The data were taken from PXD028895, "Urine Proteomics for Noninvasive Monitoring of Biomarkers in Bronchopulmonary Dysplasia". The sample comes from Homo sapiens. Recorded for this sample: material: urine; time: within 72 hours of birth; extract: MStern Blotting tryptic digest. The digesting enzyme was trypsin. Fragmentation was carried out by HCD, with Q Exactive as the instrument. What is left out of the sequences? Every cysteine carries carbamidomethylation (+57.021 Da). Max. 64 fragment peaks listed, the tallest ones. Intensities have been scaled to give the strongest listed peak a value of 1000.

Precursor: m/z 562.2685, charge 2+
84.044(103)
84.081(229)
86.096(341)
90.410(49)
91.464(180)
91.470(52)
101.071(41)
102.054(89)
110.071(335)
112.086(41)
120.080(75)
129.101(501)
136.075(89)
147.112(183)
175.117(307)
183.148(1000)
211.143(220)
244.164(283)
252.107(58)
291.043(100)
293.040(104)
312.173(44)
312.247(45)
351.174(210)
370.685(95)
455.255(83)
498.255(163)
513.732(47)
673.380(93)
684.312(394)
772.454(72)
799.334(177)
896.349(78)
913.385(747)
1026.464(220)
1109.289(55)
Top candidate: PINDGEWHR [0.99]
Modifications: none | Theoretical neutral mass: 1122.5207 Da | Share of listed intensity explained: 62% | Bonds covered: 7 of 8 | Protein match: Basement membrane-specific heparan sulfate proteoglycan core protein (HSPG2, P98160) | Organism: Homo sapiens | Neutral mass: 1122.522 Da | Termini: one end was not made by the enzyme
Annotation:
84.044	immonium E-18
86.096	immonium L/I
102.054	immonium E
110.071	immonium H
112.086	immonium R-17
175.117	y1
183.148	a2
211.143	b2
312.173	y2
498.255	y3
513.732	y8^2+
684.312	y5
799.334	y6
896.349	y7-17
913.385	y7
1026.464	y8